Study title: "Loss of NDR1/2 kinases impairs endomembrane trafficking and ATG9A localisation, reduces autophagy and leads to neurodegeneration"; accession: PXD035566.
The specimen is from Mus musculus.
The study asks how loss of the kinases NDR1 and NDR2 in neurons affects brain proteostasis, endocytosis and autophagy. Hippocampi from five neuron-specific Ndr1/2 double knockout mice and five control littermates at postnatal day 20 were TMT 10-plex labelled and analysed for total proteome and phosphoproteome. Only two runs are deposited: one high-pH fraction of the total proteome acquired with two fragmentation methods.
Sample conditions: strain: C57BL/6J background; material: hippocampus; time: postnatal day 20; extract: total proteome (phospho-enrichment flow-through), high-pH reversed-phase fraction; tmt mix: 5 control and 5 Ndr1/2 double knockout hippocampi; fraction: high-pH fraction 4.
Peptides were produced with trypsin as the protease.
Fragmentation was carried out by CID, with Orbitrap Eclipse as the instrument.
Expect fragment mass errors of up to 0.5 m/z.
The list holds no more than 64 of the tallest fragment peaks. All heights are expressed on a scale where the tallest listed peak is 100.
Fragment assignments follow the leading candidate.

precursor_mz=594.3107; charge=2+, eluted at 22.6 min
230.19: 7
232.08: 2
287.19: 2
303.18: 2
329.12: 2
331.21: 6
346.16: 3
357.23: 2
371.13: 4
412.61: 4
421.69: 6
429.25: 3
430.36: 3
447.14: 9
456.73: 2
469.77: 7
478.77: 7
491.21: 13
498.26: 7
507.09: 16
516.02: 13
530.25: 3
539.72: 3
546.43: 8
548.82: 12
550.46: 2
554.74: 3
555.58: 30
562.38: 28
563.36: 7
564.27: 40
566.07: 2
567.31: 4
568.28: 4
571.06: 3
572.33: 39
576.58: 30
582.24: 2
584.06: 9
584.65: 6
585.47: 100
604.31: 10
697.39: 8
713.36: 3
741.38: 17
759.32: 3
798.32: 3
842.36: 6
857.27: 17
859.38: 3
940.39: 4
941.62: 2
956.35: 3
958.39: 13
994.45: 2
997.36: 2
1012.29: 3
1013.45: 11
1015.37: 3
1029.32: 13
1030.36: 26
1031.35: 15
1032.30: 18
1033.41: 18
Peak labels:
ion	m/z
y2	232.08
a1	303.18
y3-NH3	329.12
b1	331.21
y3	346.16
y4	447.14
b2	491.21
y5-NH3	567.31
precursor-H2O(2+)	585.47
b3	604.31
y6	697.39
a4	713.36
b4	741.38
b5	842.36
y7	857.27
b6	956.35
b7	1013.45
Peptide: (+229.16)-TC(+57.02)IHTNGR (confidence 99%)
Mods: a TMT 6/10/11-plex tag on the N-terminus and carbamidomethylation on C2
Mass error: -1.0 ppm
Share of listed intensity explained: 33%
Backbone bonds with an ion: 7 of 7
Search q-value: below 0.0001
From protein: Cathepsin B (Ctsb, P10605)
Species: Mus musculus
Observed mass: 1186.607 Da
Order taken from the database: none